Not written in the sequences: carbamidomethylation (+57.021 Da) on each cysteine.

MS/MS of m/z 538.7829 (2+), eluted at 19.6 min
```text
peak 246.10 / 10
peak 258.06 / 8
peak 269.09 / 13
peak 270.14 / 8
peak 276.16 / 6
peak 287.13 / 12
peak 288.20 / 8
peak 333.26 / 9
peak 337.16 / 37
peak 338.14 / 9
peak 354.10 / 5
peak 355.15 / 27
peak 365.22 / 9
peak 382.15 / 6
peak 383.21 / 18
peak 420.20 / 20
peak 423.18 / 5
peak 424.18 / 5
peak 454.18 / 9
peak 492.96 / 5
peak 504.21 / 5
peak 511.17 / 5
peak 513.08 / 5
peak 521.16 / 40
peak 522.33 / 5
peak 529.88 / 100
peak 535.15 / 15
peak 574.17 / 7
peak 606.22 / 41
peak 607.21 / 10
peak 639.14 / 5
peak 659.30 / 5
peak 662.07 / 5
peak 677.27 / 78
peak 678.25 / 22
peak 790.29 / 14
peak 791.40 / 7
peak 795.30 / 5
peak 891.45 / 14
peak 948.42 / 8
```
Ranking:
1. QGTIAADSSVK	very high
Mods: none; Molecular formula: C44H77N13O18; Monoisotopic mass: 1075.5510 Da; Backbone bonds with an ion: 9 of 10; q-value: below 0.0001; Source protein: Uncharacterized protein YgaN (ygaN, P97028); Protein's organism: Bacillus subtilis; Measured neutral mass: 1075.551 Da
Peak identities: y2 (246.10) | y3 (333.26) | y4 (420.20) | y5 (535.15) | y6 (606.22) | y7 (677.27) | y8 (790.29) | y9 (891.45) | y10 (948.42) | b3 (287.13) | y7-H2O (659.30) | b3-H2O (269.09) | b4-H2O (382.15) | b4-NH3 (383.21) | b5-NH3 (454.18) | b7-H2O (639.14) | parent-H2O^2+ (529.88) | y6 iso1 (607.21) | y7 iso1 (678.25) | y8 iso1 (791.40)

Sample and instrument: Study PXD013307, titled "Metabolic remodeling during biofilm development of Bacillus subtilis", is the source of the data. The sample derives from Bacillus subtilis subsp. subtilis NCIB 3610 = ATCC 6051 = DSM 10. Cell pellets lysed in 6 M guanidine HCl with heating, methanol precipitation, reduction/alkylation (TCEP/CAA) in urea, overnight trypsin digestion, Strata-X desalting; peptides analysed by nanoLC-MS/MS on Orbitrap instruments. The sample: strain: NCIB 3610; material: pellicle biofilm cells; time: 32 h. Digest: trypsin. Fragmentation = HCD. Low-resolution MS/MS; allow 0.5 m/z on fragment masses.